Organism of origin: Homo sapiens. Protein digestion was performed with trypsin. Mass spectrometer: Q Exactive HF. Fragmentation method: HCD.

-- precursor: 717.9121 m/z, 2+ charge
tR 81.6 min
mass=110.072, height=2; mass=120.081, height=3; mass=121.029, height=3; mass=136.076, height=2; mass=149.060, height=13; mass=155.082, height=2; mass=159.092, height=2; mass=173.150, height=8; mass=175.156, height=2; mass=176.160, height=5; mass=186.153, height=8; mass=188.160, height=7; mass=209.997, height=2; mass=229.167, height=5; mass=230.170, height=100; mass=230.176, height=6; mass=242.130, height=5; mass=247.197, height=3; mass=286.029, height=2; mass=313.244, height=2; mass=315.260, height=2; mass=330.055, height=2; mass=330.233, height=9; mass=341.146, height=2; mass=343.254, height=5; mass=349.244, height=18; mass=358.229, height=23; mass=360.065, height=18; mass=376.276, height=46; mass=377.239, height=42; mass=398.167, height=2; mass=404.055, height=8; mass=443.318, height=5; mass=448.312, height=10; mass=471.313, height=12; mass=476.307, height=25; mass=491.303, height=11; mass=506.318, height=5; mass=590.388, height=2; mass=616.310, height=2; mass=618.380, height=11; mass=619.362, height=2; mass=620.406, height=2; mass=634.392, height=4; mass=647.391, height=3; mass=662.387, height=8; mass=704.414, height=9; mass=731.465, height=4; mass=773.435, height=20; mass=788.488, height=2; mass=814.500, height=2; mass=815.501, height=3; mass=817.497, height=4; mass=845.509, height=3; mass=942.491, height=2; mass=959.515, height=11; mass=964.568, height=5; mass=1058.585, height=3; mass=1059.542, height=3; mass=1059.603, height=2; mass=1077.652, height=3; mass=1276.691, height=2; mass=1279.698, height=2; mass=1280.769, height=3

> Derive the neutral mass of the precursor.
1433.810 Da, found by subtracting 1.00728 from the m/z and multiplying the difference by 2.

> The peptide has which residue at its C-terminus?
Lysine (K).

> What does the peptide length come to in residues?
8 residues.

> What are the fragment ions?
120.081 (Imm-F), 159.092 (Imm-W), 230.170 (tag ion), 341.146 (int PQD), 349.244 (a(1)), 376.276 (y(1)), 377.239 (b(1)), 398.167 (int GPQD), 448.312 (a(2)), 476.307 (b(2)), 491.303 (y(2)), 619.362 (y(3)), 634.392 (a(3)), 662.387 (b(3)), 773.435 (y(5)), 942.491 (y(6)-NH3), 959.515 (y(6)), 1058.585 (y(7)), 1059.542 (b(7))

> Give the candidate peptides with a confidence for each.
[TMT6plex]-FVWGPQDK[TMT6plex] [very strong]

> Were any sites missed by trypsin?
The peptide contains none.